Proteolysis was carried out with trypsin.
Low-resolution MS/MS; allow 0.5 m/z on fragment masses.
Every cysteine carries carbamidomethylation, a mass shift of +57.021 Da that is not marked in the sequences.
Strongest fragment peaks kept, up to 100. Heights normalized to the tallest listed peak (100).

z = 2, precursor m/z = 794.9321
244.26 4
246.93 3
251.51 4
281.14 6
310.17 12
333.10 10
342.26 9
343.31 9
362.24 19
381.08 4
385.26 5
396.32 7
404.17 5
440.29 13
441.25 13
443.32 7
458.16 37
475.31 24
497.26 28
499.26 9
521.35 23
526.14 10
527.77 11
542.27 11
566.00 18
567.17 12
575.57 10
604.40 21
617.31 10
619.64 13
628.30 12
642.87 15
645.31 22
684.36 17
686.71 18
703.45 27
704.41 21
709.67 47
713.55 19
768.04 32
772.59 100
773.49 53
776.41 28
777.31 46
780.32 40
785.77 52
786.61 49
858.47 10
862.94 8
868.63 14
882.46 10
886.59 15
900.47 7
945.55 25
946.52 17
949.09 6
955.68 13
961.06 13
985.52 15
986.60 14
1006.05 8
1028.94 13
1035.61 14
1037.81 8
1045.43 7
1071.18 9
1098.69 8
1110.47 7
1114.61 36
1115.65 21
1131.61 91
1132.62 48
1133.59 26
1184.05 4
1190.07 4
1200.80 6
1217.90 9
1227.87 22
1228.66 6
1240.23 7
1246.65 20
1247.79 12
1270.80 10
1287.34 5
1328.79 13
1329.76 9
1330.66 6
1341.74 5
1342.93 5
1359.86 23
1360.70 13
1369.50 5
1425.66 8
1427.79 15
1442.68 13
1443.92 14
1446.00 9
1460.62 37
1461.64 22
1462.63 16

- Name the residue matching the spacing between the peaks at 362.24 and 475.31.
  Observed 113.07, residue mass 113.08, matched to leucine or isoleucine (L/I).

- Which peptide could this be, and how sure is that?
  KTLDWEIVELTNK
Assignment confidence: 0.99

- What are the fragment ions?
  244.26 y2-NH3 | 343.31 b3 | 362.24 y3 | 440.29 b4-H2O | 441.25 b4-NH3 | 458.16 b4 | 475.31 y4 | 604.40 y5 | 703.45 y6 | 785.77 parent-H2O^2+ | 868.63 b7-H2O | 886.59 b7 | 945.55 y8 | 946.52 y8 isotope | 985.52 b8 | 1114.61 b9 | 1115.65 b9 isotope | 1131.61 y9 | 1132.62 y9 isotope | 1227.87 b10 | 1246.65 y10 | 1247.79 y10 isotope | 1328.79 b11 | 1329.76 b11 isotope | 1341.74 y11-H2O | 1359.86 y11 | 1360.70 y11 isotope | 1425.66 b12-NH3 | 1442.68 b12 | 1460.62 y12 | 1461.64 y12 isotope

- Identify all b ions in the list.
  b3, b4, b7, b8, b9, b10, b11 and b12.

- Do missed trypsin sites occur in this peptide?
  1 skipped, after K1.

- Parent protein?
  Tight junction-associated protein 1 (TJAP1, Q5JTD0), residues 138 to 150.

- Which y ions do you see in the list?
  y3, y4, y5, y6, y8, y9, y10, y11 and y12.